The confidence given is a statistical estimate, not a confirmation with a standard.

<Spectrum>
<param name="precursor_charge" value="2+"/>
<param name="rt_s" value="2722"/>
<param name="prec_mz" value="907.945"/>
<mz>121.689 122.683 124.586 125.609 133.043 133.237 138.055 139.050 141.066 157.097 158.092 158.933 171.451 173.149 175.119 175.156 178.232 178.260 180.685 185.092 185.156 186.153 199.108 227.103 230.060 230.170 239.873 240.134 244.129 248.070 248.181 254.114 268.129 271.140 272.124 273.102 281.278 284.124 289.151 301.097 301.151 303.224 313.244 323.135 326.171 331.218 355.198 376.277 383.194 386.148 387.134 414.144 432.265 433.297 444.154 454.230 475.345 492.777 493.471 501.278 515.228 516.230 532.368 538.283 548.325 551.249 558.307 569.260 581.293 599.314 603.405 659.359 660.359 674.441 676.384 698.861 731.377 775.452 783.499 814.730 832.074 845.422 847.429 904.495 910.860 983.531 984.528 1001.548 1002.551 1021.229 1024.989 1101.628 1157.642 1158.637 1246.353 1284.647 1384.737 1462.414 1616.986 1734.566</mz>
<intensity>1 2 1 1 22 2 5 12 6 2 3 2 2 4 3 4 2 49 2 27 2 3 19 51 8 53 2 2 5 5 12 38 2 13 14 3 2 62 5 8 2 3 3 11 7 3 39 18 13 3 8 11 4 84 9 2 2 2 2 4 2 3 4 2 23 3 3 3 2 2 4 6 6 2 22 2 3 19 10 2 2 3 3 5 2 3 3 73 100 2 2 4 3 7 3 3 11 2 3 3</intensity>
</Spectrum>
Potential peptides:
1. [+42.0106]-AASC[+57.0215]PEGVPEVQDGK[+229.1629] [0.99]
Modified residues: acetylation on the N-terminus, carbamidomethylation on C4 and a TMT 6/10/11-plex tag on K15; Molecular formula: C73[13C]4H124N19[15N]O28S; Intensity explained: 51%; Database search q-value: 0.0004; Protein: tRNA N(3)-cytidine methyltransferase (Mettl2a, A0A8C2QNY4); Neutral mass: 1813.875 Da; Residues whose order the peaks leave open: A1-A2, C4-E6, G7-V8
Ion assignments:
376.277	y1 +K[+229.1629]
433.297	y2 +G
548.325	y3 +D
676.384	y4 +Q
775.452	y5 +V
904.495	y6 +E
1001.548	y7 +P
501.278	y7^2
1157.642	y9 +GV
185.092	b2 +[+42.0106]-AA
272.124	b3 +S
659.359	y4-17
983.531	y7-18
984.528	y7-17
254.114	b3-18
414.144	b4-18
157.097	a2
244.129	a3
284.124	internal PEG
326.171	internal VPE
383.194	internal PEGV
387.134	internal C[+57.0215]PE
444.154	internal C[+57.0215]PEG
454.230	internal PEVQ
569.260	internal PEVQD
133.043	imm C(cam)
230.170	intact tag

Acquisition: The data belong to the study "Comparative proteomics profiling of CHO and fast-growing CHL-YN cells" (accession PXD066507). The biological material was derived from Cricetulus griseus. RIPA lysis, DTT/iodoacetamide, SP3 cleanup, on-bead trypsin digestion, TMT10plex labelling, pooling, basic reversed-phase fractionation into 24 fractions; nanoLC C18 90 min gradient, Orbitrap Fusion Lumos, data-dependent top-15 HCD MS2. Recorded for this sample: tmt channels: CHO-K1-IgG cells, CHL-YN-IgG cells, lung tissue (triplicates); fraction: 24. enzyme=trypsin. Mass spectrometer: Orbitrap Fusion Lumos. Fragmentation method: HCD.